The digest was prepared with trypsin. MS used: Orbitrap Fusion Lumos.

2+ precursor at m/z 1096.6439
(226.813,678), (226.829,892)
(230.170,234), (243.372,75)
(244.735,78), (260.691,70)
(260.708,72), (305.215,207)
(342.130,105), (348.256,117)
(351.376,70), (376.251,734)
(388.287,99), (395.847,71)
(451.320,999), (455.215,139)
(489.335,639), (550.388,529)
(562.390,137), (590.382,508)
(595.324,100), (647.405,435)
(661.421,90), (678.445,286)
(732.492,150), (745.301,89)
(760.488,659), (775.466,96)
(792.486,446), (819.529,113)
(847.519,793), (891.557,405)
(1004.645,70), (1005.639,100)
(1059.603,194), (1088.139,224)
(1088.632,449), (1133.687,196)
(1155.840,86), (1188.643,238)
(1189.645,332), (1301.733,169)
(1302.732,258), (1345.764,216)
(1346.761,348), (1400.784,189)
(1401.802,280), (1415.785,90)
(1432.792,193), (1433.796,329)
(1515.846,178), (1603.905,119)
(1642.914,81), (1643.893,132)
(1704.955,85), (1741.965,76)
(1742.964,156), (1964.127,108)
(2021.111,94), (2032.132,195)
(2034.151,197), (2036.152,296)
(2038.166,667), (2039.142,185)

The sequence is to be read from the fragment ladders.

Neutral precursor mass: 2191.273 Da, from m/z 1096.6439 at charge 2+.

In the y series, reading runs from the C-terminus and begins at water plus a proton (19.018):
y1 451.320: +432.302 = K(+304.21)
y2 550.388: +99.068 = V
y3 678.445: +128.057 = Q
y4 792.486: +114.041 = N
y5 891.557: +99.071 = V
y6 1004.645: +113.088 = L/I
y7 1133.687: +129.042 = E
y9 1345.764: +212.077 = tentatively D + P, order unknown
y10 1432.792: +87.028 = S
Beyond the last y ion, up to the whole peptide (MH+): 759.49 = a gap, left open

b series, read from the N-terminus, beginning at a proton (1.007):
b1 376.251: +375.244 = A with the terminal +304.21
b2 489.335: +113.084 = L/I
b3 590.382: +101.047 = T
b4 647.405: +57.023 = G
b5 760.488: +113.083 = L/I
b6 847.519: +87.031 = S
b8 1059.603: +212.084 = tentatively D + P, order unknown
b9 1188.643: +129.040 = E
b10 1301.733: +113.090 = L/I
b11 1400.784: +99.051 = V
b(n) 1741.965: +341.181 = a gap, left open
Delta (MH+ - H2O - last b): 432.30 = K(+304.21)

So far the sequence reads (+304.21)-ALTGLS<212.084>ELVNQVK(+304.21), with masses in place of the unread parts. I and L are not distinguished.

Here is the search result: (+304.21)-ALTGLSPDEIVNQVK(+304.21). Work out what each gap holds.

212.084: PD, 212.080 by calculation
Total: 2191.271 Da calculated, 2191.273 Da from the precursor.

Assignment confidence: 99%
Marked peaks: whole tag = 305.215, internal PDE = 342.130, a1 = 348.256, b1 = 376.251, y1 = 451.320, internal PDEI = 455.215, b2 = 489.335, y2 = 550.388, a3 = 562.390, b3 = 590.382, b4 = 647.405, y3-NH3 = 661.421, y3 = 678.445, a5 = 732.492, b5 = 760.488, y4-NH3 = 775.466, y4 = 792.486, a6 = 819.529, b6 = 847.519, y5 = 891.557, y6 = 1004.645, b8 = 1059.603, precursor-NH3 2+ = 1088.139, precursor-NH3 2+ 13C = 1088.632, y7 = 1133.687, b9 = 1188.643, b9 13C = 1189.645, b10 = 1301.733, b10 13C = 1302.732, y9 = 1345.764, y9 13C = 1346.761, b11 = 1400.784, y10 = 1432.792, y10 13C = 1433.796, b14 = 1741.965, b14 13C = 1742.964